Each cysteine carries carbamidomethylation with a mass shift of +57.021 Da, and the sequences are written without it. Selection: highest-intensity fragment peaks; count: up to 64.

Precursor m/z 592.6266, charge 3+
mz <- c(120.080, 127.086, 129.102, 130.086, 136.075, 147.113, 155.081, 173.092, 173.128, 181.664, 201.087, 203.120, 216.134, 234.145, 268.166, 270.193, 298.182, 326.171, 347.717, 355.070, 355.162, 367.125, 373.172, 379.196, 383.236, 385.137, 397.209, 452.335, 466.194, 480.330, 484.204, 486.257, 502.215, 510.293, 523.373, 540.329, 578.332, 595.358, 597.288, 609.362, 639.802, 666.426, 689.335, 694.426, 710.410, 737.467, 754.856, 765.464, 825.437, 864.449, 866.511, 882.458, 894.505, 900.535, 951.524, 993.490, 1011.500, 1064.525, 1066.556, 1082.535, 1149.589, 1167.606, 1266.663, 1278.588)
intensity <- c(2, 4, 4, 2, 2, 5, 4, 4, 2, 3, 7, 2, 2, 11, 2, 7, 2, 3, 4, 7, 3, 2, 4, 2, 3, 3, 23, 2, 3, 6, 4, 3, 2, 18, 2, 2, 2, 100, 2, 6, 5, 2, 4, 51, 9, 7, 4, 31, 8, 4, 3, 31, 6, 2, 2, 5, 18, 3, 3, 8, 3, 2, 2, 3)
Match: GPLMVSDTFDHTSQLK
P(correct): 0.90
Error: +1.1 ppm
Backbone bonds with an ion: 5 of 15
From protein: Phospholipase C A (plcA, P9WIB5)
Protein's organism: Mycobacterium tuberculosis
Neutral mass: 1774.858 Da
Order not fixed by the main ion series: G1-P2, S6-L15
Peak labels: 120.080 imm F | 127.086 a(2) | 129.102 y(1)-H2O | 130.086 y(1)-NH3 | 147.113 y(1) | 155.081 b(2) | 268.166 b(3) | 639.802 y(11)++ | 689.335 y(12)++ | 754.856 y(13)++ | 1278.588 y(11)
Apparently also in the isolation window: RIPLDVAEGDTVIYSK, 3+, precursor 592.66. Ions: 234.145 y(2) | 270.193 b(2) | 397.209 y(3) | 480.330 b(4) | 510.293 y(4) | 595.358 b(5) | 609.362 y(5) | 694.426 b(6) | 710.410 y(6) | 765.464 b(7) | 825.437 y(7) | 882.458 y(8) | 894.505 b(8) | 951.524 b(9) | 1011.500 y(9) | 1066.556 b(10) | 1082.535 y(10) | 1167.606 b(11) | 1266.663 b(12)

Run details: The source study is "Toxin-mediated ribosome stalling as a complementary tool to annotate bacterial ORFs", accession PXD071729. The sample comes from Mycobacterium tuberculosis H37Rv. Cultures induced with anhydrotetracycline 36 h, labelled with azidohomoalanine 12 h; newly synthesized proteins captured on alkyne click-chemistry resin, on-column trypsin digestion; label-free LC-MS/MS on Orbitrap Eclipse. The peptides result from digestion with trypsin. Mass spectrometer: Orbitrap Eclipse.